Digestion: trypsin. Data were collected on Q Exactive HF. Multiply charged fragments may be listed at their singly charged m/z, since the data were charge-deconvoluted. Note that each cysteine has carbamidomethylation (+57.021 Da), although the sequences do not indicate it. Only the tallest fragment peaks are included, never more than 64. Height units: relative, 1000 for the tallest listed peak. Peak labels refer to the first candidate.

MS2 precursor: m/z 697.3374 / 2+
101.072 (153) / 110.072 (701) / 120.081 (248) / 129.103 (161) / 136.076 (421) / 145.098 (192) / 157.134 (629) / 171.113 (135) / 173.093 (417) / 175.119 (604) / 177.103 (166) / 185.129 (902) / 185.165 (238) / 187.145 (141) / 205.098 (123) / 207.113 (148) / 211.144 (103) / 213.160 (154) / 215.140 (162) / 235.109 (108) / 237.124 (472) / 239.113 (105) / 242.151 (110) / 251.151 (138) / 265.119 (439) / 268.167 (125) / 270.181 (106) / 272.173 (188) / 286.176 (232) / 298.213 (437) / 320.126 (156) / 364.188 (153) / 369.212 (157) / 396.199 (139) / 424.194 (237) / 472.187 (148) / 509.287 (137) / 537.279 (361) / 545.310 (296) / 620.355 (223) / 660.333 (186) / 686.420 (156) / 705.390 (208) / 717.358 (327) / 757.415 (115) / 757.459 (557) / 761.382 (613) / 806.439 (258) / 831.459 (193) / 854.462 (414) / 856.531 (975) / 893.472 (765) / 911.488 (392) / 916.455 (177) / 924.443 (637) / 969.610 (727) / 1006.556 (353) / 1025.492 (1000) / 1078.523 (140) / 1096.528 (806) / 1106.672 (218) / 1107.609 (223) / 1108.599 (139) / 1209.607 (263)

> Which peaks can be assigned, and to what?
110.07 [H immonium]; 175.12 [y1+]; 136.08 [Y immonium]; 854.46 [y7+]; 911.49 [y8+]; 120.08 [F immonium]; 620.36 [y5+]; 177.10 [a2+]; 320.13 [b3+]; 101.07 [Q immonium]; 205.10 [b2+]; 757.42 [y6+]

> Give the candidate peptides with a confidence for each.
GFDYGPHFQGLR
Confidence in the match: 99%
Other possibilities: none